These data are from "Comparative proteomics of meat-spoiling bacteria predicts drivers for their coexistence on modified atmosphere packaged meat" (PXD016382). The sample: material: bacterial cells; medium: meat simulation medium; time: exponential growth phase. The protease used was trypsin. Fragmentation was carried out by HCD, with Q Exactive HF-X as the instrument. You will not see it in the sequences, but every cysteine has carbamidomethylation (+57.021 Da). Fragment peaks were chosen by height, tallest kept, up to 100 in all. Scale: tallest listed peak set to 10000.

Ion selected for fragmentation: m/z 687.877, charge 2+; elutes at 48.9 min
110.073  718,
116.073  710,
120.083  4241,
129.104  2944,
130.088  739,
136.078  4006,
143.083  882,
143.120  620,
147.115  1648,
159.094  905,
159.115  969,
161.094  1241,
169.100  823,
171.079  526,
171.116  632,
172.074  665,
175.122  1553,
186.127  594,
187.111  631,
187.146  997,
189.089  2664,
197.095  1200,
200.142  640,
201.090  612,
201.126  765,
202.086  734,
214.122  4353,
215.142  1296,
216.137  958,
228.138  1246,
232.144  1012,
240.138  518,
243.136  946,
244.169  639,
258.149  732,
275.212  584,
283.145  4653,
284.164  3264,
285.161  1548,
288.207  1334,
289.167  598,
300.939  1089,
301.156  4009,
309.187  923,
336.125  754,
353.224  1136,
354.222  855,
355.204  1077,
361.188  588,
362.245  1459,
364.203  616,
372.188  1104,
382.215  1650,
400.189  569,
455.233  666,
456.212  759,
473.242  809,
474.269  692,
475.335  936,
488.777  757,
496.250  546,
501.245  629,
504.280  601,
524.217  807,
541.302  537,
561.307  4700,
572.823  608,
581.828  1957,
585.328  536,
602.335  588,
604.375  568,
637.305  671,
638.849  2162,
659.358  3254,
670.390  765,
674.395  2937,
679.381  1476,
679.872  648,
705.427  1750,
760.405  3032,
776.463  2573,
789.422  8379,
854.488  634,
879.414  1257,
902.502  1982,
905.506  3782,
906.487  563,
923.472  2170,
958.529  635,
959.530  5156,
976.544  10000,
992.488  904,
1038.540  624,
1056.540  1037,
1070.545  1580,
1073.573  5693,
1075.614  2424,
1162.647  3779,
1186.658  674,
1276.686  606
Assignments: 161.094 a2 | 171.079 b2-H2O | 175.122 y1 | 189.089 b2 | 240.138 internal IGS-H2O | 258.149 internal IGS | 284.164 b3-H2O | 285.161 internal ING | 288.207 y2 | 400.189 internal NGID | 455.233 b5-H2O | 456.212 b5-NH3 | 473.242 b5 | 504.280 y4 | 561.307 y5 | 674.395 y6 | 789.422 y7 | 902.502 y8 | 959.530 y9 | 1056.540 y10-NH3 | 1073.573 y10 | 1186.658 y11
Rank 1: STINGIDIGSEIR
Confidence: firm, 99%
Bond coverage: 10 of 12
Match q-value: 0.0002
Protein's organism: Brochothrix thermosphacta
Residues the ladder does not order: S1-T2, S10-E11